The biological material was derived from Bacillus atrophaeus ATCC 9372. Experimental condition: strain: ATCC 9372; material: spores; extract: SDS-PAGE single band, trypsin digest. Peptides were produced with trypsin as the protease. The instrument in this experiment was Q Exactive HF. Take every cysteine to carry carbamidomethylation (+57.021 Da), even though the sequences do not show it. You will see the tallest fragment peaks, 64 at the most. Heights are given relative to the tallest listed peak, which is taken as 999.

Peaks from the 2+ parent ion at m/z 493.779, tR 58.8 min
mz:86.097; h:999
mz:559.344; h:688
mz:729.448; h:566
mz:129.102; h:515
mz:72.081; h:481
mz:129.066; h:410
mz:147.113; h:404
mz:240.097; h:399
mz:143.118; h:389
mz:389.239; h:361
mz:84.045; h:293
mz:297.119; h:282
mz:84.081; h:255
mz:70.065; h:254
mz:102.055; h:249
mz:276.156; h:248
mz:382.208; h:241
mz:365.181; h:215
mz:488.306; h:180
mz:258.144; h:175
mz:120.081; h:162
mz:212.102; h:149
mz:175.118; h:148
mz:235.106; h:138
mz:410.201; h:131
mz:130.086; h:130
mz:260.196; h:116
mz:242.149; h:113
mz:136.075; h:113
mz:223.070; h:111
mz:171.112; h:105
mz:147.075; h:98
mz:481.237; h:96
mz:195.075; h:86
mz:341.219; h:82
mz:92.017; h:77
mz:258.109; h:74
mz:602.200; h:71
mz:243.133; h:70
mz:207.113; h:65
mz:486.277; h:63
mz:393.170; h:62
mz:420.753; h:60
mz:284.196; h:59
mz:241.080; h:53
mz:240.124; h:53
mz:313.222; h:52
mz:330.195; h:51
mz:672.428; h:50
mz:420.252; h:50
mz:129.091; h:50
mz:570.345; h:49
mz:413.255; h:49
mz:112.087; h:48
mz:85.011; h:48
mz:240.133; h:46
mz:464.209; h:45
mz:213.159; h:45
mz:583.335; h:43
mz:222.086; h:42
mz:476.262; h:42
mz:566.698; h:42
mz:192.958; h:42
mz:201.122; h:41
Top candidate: EQGIAVLEK 0.99
Mods: none | Share of listed intensity explained: 69% | Cleavages seen: 7 of 8 | Protein: Oxidoreductase (BATR1942_16265, A0ABM5M227) | Protein positions: 39-47 | Organism: Bacillus atrophaeus | Observed mass: 985.543 Da
Fragment ions:
86.097  immonium L/I
559.344  y5
729.448  y7
129.102  y1-H2O
72.081  immonium V
147.113  y1
240.097  b2-H2O
143.118  internal GI-CO
389.239  y3
84.045  immonium E-H2O
297.119  b3-H2O
84.081  immonium K-NH3
102.055  a1
276.156  y2
488.306  y4
258.144  y2-H2O
410.201  b4-H2O
130.086  y1-NH3
242.149  internal GIA
171.112  internal GI
481.237  b5-H2O
341.219  internal GIAV
258.109  b2
243.133  internal LE
284.196  internal IAV
241.080  b2-NH3
672.428  y6
420.252  y8-H2O++
213.159  internal VL